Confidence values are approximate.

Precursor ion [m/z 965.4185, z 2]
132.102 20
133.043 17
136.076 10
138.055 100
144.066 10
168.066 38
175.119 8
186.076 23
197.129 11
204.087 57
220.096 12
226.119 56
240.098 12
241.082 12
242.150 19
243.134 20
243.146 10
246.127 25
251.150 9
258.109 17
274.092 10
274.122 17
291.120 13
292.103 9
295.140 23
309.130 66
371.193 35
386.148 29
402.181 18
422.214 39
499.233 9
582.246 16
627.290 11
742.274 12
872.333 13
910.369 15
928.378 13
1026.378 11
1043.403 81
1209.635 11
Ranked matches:
* NGHIC[Carbamidomethyl]C[Carbamidomethyl]SVDPQC[Carbamidomethyl]LQEL, fairly confident, 90%
PTMs: carbamidomethylation on C5, carbamidomethylation on C6 and carbamidomethylation on C12
Monoisotopic mass: 1928.8179 Da
Precursor mass error: +2.4 ppm
Share of listed intensity explained: 46%
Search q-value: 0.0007
Identified fragments:
y1: 132.102
b3: 309.130
b4: 422.214
b5: 582.246
b6: 742.274
b8: 928.378
b9: 1043.403
y2-H2O: 243.134
y3-H2O: 371.193
b3-H2O: 291.120
b3-NH3: 292.103
b8-H2O: 910.369
b9-NH3: 1026.378
int PQC[Carbamidomethyl]: 386.148
int QC[Carbamidomethyl]L: 402.181
int PQC[Carbamidomethyl]L: 499.233
int PQC[Carbamidomethyl]LQ: 627.290
immonium C(cam): 133.043

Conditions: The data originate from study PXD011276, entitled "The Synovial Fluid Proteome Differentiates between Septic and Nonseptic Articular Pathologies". The sample was sourced from Equus caballus. Synovial fluid treated with hyaluronidase, low-abundance proteins enriched with ProteoMiner beads, on-bead trypsin digestion with RapiGest; nano-LC C18 2 h gradient, Q Exactive HF positive DDA top12 HCD; Progenesis QI label-free quantification. Conditions of this sample: material: synovial fluid; health: osteochondrosis; extract: ProteoMiner low-abundance protein enrichment, on-bead tryptic digest. The proteins underwent trypsin digestion.